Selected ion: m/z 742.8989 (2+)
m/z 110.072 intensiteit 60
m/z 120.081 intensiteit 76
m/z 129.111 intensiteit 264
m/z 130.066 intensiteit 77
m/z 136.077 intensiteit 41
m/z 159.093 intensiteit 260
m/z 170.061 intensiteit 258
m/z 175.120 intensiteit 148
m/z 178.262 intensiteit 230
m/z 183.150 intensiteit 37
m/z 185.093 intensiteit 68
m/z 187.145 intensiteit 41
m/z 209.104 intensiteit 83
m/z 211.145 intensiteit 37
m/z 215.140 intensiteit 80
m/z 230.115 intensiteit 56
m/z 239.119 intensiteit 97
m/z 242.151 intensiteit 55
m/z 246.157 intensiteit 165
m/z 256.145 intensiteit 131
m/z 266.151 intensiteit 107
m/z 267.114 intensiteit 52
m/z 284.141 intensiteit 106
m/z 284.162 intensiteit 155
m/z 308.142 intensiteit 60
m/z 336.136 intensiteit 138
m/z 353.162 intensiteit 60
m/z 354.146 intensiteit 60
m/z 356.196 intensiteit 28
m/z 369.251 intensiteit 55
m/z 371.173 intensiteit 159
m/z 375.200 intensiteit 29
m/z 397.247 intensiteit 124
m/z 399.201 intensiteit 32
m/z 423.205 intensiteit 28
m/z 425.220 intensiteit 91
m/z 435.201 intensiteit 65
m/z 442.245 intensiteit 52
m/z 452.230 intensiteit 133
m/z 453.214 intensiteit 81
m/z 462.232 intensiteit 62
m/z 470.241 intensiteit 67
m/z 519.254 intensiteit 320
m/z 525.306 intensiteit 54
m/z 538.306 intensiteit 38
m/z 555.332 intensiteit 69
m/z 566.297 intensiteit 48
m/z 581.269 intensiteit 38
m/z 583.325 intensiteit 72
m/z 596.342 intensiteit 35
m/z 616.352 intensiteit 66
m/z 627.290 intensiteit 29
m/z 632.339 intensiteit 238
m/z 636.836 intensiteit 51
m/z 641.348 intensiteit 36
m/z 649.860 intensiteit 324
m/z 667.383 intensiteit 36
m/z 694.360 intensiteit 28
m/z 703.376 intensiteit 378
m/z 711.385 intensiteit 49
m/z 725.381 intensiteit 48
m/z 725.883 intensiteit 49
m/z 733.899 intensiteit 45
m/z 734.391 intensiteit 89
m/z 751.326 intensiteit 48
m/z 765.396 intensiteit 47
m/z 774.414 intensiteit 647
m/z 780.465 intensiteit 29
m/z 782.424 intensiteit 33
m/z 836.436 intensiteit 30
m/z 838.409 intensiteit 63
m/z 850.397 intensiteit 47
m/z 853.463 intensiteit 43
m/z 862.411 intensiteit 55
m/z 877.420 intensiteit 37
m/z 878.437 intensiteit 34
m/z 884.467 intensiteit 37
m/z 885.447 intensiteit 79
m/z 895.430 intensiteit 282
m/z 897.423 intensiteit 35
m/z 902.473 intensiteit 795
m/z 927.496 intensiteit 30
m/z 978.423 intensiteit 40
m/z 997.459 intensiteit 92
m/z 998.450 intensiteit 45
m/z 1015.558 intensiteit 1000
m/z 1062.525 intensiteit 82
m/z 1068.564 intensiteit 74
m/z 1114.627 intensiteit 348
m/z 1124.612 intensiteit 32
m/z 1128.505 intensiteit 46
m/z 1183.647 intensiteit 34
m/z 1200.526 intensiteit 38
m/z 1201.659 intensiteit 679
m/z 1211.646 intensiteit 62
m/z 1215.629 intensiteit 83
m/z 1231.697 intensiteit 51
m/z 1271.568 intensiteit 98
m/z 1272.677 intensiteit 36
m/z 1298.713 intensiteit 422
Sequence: WPSVLQAALGSEAR, probability 0.99
Monoisotopic mass: 1483.7783 Da; Mass error: +3.3 ppm; Backbone bonds with an ion: 13 of 13; Protein match: Probable arylesterase protein (RHE_CH01936, Q2K8W4); Protein's organism: Rhizobium etli; Residues the ladder does not order: none
Marked peaks: {"y10": 1015.558, "y9": 902.473, "y12": 1201.659, "y8": 774.414, "y13": 1298.713, "y7": 703.376, "y11": 1114.627, "y13(2+)": 649.860, "y5": 519.254, "imm. W": 159.093, "y6": 632.339, "y2": 246.157, "b3": 371.173, "internal PSV": 284.162, "y1": 175.120, "b4-H2O": 452.230, "a2": 256.145, "internal PSVL": 397.247, "internal PSV-H2O": 266.151, "b2": 284.141, "parent-NH3(2+)": 734.391, "y9-NH3": 885.447, "b5": 583.325, "a5": 555.332, "internal PS": 185.093, "b4": 470.241, "y4": 462.232, "b3-H2O": 353.162, "internal LQ": 242.151, "internal PSVLQ": 525.306, "a4": 442.245, "b6": 711.385, "b7-NH3": 765.396, "parent-H2O(2+)": 733.899, "b8": 853.463, "y9-H2O": 884.467, "y13-NH3(2+)": 641.348, "internal PSVLQA": 596.342, "y12-H2O": 1183.647, "b7": 782.424, "b8-NH3": 836.436, "y3": 375.200, "b6-NH3": 694.360}

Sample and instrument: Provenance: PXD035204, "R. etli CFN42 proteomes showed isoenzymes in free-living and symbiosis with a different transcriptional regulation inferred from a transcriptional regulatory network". The specimen is from Rhizobium etli CFN 42. Recorded for this sample: strain: CFN42; material: bacteroids from root nodules; setting: symbiosis with Phaseolus vulgaris; time: 18 days post-inoculation. The proteins underwent trypsin digestion. Fragmentation: HCD; instrument: LTQ.